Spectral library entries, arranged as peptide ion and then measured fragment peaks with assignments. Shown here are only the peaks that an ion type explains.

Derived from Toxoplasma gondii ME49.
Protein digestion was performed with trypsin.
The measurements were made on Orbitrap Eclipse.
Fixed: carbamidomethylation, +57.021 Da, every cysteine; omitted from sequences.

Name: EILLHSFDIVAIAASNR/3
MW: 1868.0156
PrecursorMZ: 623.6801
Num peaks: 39
110.070 6 Imm-H
120.080 11 Imm-F
143.118 3 VA-CO internal
157.132 11 AI-CO internal
171.112 6 VA internal
175.118 10 y1
185.128 9 AI internal
215.138 7 a2
243.133 4 b2
289.163 4 y2
359.165 3 y3-NH3
376.193 15 y3
429.223 3 y4-H2O
447.231 51 y4
478.245 4 b8²⁺
487.194 9 HSFD internal
501.243 3 y5-NH3
518.268 100 y5
534.790 10 b9²⁺
584.325 5 b10²⁺
588.349 3 b5-H2O
606.358 8 b5
614.330 3 y6-NH3
631.352 52 y6
675.387 3 b6-H2O
693.393 6 b6
702.389 64 y7
801.454 11 y8
822.447 3 b7-H2O
840.466 4 b7
937.479 19 b8-H2O
955.488 60 b8
1040.582 7 a9
1050.561 14 b9-H2O
1068.571 63 b9
1149.630 4 b10-H2O
1167.642 18 b10
1220.672 5 b11-H2O
1238.678 29 b11
Estimated confidence: confident, 99%

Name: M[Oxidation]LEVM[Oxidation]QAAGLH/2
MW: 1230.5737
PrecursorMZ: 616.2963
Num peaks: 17
86.096 87 Imm-L/I
110.071 38 Imm-H
156.077 52 y1
197.129 25 b2-CH4SO
233.132 100 a2
261.127 71 b2
326.177 32 y3
390.170 50 b3
397.221 25 y4
468.262 17 y5
579.292 16 y6-NH3
596.312 15 y6
743.356 33 y7
778.419 16 y8-CH4SO
842.426 33 y8
954.427 24 y9-NH3
971.472 19 y9
Estimated confidence: confident, 99%

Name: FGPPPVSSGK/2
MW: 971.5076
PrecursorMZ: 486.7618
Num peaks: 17
84.080 13 Imm-K-NH3
120.080 32 Imm-F
129.102 13 y1-H2O
130.086 5 y1-NH3
147.112 5 y1
177.102 8 a2
205.099 14 b2
287.664 6 y6²⁺
336.189 56 y7²⁺
378.199 9 y4
384.715 70 y8²⁺
399.202 5 b4
574.319 45 y6
653.367 5 y7-H2O
671.371 100 y7
768.423 23 y8
825.448 14 y9
Estimated confidence: confident, 99%

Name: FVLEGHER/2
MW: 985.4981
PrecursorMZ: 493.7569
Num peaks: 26
86.096 17 Imm-L/I
110.071 5 Imm-H
120.081 45 Imm-F
175.119 9 y1
185.165 8 VL-CO internal
213.160 3 VL internal
215.139 4 LE-CO internal
219.149 62 a2
243.134 3 LE internal
247.144 24 b2
249.625 2 y4²⁺
304.162 3 y2
305.141 2 y5-H2O²⁺
314.146 3 y5²⁺
360.230 1 b3
370.689 12 y6²⁺
420.222 4 y7²⁺
441.223 3 y3
481.215 2 y4-NH3
498.243 32 y4
609.273 3 y5-H2O
610.255 1 y5-NH3
627.285 38 y5
723.342 5 y6-NH3
740.368 100 y6
839.436 10 y7
Estimated confidence: confident, 99%